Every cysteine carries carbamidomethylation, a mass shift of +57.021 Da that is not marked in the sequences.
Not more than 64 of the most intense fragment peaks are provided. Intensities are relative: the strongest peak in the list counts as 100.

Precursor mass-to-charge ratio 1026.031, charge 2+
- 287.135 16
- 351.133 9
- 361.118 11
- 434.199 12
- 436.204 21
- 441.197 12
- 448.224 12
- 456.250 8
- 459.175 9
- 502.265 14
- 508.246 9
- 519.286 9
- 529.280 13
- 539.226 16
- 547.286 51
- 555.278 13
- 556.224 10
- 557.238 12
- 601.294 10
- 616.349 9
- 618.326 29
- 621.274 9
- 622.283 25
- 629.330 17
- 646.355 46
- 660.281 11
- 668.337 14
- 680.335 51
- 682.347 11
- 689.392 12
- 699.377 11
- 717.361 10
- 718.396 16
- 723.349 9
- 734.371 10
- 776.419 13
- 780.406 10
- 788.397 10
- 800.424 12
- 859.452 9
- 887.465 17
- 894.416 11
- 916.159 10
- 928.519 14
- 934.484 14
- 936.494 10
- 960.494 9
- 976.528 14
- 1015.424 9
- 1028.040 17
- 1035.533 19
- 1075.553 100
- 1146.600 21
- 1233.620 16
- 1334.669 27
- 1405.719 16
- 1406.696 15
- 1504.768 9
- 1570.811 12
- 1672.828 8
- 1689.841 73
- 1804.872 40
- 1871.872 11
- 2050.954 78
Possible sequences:
#1 TNAFLVATSAPQAVLYNDR	99%
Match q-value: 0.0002
Neutral mass: 2050.047 Da
Residues whose order the peaks leave open: T1-A3, S9-A10, P11-V14, L15-R19
What each peak is: 1075.55 = y9; 547.29 = b5; 680.34 = y5; 646.36 = b6; 1334.67 = y12; 887.47 = b9-H2O; 629.33 = b6-NH3; 287.14 = b3; 1233.62 = y11; 529.28 = b5-H2O; 434.20 = b4; 800.42 = b8-H2O; 699.38 = b7-H2O; 960.49 = y8-H2O; 1504.77 = y14

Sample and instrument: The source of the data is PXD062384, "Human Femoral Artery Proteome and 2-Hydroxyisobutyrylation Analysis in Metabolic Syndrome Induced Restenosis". Taxonomy: Homo sapiens. The digest was prepared with trypsin. Source instrument: timsTOF Pro. Fragment m/z values are singly charged equivalents where a charge could be assigned, and as recorded otherwise.